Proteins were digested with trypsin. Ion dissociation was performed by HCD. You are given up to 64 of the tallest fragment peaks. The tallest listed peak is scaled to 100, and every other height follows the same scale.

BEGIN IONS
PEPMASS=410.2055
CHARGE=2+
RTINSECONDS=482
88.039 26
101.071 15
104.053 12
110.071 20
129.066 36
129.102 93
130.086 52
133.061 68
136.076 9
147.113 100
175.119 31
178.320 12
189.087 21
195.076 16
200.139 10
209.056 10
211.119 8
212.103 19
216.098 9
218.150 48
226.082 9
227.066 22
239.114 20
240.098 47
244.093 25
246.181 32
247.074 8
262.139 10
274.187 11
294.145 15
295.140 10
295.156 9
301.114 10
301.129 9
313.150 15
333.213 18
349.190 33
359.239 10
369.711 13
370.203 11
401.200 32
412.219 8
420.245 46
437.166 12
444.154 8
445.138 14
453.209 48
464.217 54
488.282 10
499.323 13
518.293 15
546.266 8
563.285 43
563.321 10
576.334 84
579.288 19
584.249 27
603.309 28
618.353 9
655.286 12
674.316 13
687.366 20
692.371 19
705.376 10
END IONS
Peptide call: QQVDMAK
Match probability: 99%
Mods: none; Theoretical neutral mass: 818.3956 Da; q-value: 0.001; Precursor neutral mass: 818.396 Da; Order not fixed by the main ion series: none
Identified fragments:
mz,ion
88.039,imm(D)
101.071,a1+
104.053,imm(M)
129.102,y1-H2O+
130.086,y1-NH3+
147.113,y1+
200.139,y2-H2O+
218.150,y2+
239.114,b2-H2O+
240.098,b2-NH3+
349.190,y3+
401.200,prec-H2O++
453.209,b4-H2O+
464.217,y4+
563.285,y5+
584.249,b5-H2O+
655.286,b6-H2O+
674.316,y6-NH3+